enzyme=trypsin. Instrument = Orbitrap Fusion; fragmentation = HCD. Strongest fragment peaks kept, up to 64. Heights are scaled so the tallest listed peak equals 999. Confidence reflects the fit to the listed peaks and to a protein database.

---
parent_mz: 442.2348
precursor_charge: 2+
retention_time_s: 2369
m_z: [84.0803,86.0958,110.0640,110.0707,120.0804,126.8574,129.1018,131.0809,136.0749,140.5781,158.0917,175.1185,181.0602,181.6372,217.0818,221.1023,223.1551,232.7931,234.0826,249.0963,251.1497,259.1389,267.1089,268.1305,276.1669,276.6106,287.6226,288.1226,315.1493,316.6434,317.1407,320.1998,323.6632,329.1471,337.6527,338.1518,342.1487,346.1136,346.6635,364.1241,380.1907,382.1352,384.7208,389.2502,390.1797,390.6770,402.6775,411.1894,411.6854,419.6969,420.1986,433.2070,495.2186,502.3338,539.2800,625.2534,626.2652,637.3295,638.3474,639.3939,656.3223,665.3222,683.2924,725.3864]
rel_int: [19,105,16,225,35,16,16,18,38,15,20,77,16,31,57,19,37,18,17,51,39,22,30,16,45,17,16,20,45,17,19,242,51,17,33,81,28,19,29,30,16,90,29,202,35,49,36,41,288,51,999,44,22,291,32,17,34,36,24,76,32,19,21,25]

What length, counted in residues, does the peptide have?
Length: 7 residues.

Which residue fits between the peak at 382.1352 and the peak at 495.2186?
The spacing comes out at 113.0834. That corresponds to leucine or isoleucine (L/I), residue mass 113.0841.

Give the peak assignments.
502.33 y4 | 320.20 y5^2 | 110.07 immonium H | 389.25 y3 | 86.10 immonium L/I | 382.14 b3 | 175.12 y1 | 639.39 y5 | 217.08 a2 | 276.17 y2 | 364.12 b3-H2O | 384.72 y6^2 | 259.14 y2-NH3 | 495.22 b4 | 158.09 y1-NH3 | 380.19 int(EHL)

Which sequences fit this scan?
DEHLLTR (99%)

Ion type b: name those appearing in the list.
b3 and b4.

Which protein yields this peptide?
Elongation factor 1-delta 1 (At1g30230, P48006), residues 17 to 23; it is shared, with other genes numbering 10.